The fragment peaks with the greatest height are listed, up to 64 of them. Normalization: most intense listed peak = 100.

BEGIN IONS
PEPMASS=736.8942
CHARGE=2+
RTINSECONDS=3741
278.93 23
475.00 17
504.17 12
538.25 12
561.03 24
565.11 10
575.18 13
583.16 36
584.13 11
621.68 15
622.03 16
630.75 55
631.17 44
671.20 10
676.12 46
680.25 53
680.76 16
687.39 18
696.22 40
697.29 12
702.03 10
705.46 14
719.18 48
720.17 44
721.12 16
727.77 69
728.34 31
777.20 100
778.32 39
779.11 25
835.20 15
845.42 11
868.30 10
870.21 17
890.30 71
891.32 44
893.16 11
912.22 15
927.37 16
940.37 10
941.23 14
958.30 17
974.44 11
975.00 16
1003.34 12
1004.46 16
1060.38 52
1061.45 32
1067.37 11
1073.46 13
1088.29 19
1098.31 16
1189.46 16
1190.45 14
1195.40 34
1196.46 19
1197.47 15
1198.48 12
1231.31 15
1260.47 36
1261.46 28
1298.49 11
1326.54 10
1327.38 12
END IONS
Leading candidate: LVAEGLLTDGEVEK 99%
Modifications: none; Molecular formula: C64H109N15O24; Monoisotopic mass: 1471.7770 Da; Precursor error: -2.1 ppm; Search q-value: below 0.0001; Residues the ladder does not order: V12-E13
Peak annotations: 504.17 [y4] | 561.03 [y5] | 676.12 [y6] | 777.20 [y7] | 890.30 [y8] | 1003.34 [y9] | 1060.38 [y10] | 1189.46 [y11] | 1260.47 [y12] | 630.75 [y12^2] | 680.25 [y13^2] | 583.16 [b6] | 696.22 [b7] | 912.22 [b9] | 1098.31 [b11] | 1326.54 [b13] | 565.11 [b6-18] | 1298.49 [a13] | 727.77 [p-18^2] | 584.13 [b6 iso1] | 697.29 [b7 iso1] | 778.32 [y7 iso1] | 891.32 [y8 iso1] | 1061.45 [y10 iso1] | 1190.45 [y11 iso1] | 1261.46 [y12 iso1]

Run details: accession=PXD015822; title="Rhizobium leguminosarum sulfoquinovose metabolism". The biological material was derived from Rhizobium cf. leguminosarum. The study examines how Rhizobium leguminosarum metabolises sulfoquinovose by comparing whole-cell proteomes of cultures grown with and without sulfoquinovose. Five biological replicates per growth condition were analysed by label-free quantification. Conditions of this sample: material: whole cell lysate; treatment: sulfoquinovose. The enzyme used for digestion was trypsin. Mass spectrometer LTQ Orbitrap Elite, fragmentation CID. Low-resolution MS/MS; allow 0.5 m/z on fragment masses.